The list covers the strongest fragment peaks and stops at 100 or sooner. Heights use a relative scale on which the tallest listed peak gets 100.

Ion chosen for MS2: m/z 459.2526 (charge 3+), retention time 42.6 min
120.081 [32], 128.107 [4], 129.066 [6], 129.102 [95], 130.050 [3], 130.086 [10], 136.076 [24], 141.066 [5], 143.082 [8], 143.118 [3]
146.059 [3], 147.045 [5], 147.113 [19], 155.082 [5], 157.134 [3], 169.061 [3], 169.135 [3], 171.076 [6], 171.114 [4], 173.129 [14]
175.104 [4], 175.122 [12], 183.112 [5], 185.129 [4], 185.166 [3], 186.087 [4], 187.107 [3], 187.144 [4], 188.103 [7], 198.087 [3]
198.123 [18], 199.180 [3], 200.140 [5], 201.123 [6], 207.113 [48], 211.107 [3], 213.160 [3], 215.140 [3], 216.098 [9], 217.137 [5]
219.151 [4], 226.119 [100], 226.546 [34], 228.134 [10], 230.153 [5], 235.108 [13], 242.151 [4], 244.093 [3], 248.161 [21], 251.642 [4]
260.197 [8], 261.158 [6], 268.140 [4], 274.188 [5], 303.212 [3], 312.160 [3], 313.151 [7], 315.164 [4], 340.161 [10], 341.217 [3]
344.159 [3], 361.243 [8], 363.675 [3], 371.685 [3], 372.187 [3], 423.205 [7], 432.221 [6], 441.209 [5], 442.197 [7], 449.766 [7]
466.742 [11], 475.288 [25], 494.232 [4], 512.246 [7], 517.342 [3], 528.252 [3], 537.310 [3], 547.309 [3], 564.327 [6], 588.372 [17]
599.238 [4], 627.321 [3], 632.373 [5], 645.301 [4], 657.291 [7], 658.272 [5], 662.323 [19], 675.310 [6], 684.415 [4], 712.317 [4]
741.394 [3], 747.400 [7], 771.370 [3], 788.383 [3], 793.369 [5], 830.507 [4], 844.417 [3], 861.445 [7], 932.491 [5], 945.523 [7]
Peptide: NTSKDELLNLTK
ID confidence: almost certain
Modified residues: none | Intensity explained: 33% | Source protein: S-layer protein (Ferpe_0956, H9UC23) | Organism: Fervidobacterium pennivorans | Precursor neutral mass: 1374.736 Da | Cleavage: one end was not made by the enzyme | Residues whose order the peaks leave open: N1-T2, E6-L7
Fragment ions: 129.102 -> y1-H2O, 130.086 -> y1-NH3, 147.113 -> y1, 188.103 -> a2, 198.087 -> b2-H2O, 207.113 -> b4-H2O^2, 216.098 -> b2, 230.153 -> y2-H2O, 248.161 -> y2, 341.217 -> internal LLN, 361.243 -> y3, 475.288 -> y4, 537.310 -> y9^2, 588.372 -> y5, 657.291 -> b6-H2O, 658.272 -> b6-NH3, 788.383 -> b7, 830.507 -> y7, 945.523 -> y8

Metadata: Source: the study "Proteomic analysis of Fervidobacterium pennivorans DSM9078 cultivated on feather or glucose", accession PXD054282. The sample comes from Fervidobacterium pennivorans DSM 9078. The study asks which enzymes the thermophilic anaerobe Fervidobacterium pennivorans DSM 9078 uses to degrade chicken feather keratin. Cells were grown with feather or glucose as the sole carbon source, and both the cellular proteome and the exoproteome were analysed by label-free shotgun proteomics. Sample conditions: strain: DSM 9078; genome: CP003260. Protein cleavage by trypsin. MS used: Orbitrap Exploris 480.